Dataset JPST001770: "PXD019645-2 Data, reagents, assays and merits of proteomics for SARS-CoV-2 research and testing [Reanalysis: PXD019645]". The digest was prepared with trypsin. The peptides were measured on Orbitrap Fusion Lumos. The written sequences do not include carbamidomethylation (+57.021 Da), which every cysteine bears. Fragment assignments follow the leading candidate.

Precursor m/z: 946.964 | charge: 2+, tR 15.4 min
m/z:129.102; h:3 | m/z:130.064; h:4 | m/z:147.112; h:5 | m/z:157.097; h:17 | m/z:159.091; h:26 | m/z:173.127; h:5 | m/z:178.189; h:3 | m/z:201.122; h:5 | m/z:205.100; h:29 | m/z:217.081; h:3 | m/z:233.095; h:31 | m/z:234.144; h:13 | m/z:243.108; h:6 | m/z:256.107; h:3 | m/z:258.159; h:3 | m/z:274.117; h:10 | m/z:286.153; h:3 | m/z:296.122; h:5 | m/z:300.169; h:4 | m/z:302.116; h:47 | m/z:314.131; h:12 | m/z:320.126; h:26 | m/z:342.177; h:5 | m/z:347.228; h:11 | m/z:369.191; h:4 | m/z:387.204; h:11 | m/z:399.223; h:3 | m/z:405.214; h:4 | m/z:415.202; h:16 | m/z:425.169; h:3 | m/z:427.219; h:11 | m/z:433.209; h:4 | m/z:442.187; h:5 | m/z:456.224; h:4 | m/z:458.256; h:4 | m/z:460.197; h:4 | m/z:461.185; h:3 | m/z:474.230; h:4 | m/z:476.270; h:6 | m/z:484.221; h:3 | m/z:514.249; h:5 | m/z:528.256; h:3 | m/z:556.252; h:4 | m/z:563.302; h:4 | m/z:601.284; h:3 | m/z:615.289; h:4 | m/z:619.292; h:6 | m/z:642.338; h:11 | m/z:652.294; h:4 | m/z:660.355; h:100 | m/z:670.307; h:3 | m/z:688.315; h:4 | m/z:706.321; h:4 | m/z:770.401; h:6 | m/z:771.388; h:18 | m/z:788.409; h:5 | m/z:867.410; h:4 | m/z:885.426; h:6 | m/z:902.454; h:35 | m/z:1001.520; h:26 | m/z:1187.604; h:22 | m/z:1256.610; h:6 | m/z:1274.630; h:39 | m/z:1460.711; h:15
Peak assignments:
147.112  y1 +K
234.144  y2 +S
347.228  y3 +L
476.270  y4 +E
563.302  y5 +S
660.355  y6 +P
788.409  y7 +Q
902.454  y8 +N
1001.520  y9 +V
1187.604  y10 +W
1274.630  y11 +S
1460.711  y12 +W
233.095  b2 +TM
320.126  b3 +S
433.209  b4 +L
619.292  b5 +W
706.321  b6 +S
129.102  y1-18
458.256  y4-18
642.338  y6-18
770.401  y7-18
771.388  y7-17
885.426  y8-17
1256.610  y11-18
302.116  b3-18
415.202  b4-18
601.284  b5-18
688.315  b6-18
205.100  a2
405.214  a4
173.127  SL-28 internal
201.122  SL internal
217.081  SE internal
243.108  NQ internal
256.107  WS-18 internal
258.159  WV-28 internal
274.117  WS internal
286.153  WV internal
296.122  PSE-18 internal
300.169  LW internal
314.131  PSE internal
342.177  VNQ internal
369.191  SLW-18 internal
387.204  SLW internal
427.219  PSEL internal
442.187  WSW-18 internal
460.197  WSW internal
474.230  SLWS internal
514.249  PSELS internal
528.256  WVNQ internal
159.091  imm W
Likeliest peptide: TMSLWSWVNQPSELSK
Probability: 99%
PTMs: none | Elemental formula: C85H129N21O26S | Monoisotopic mass: 1891.9138 Da | Explained intensity: 92% | Bond coverage: 14 of 15 | Neutral mass: 1891.913 Da | Residues the ladder does not order: T1-M2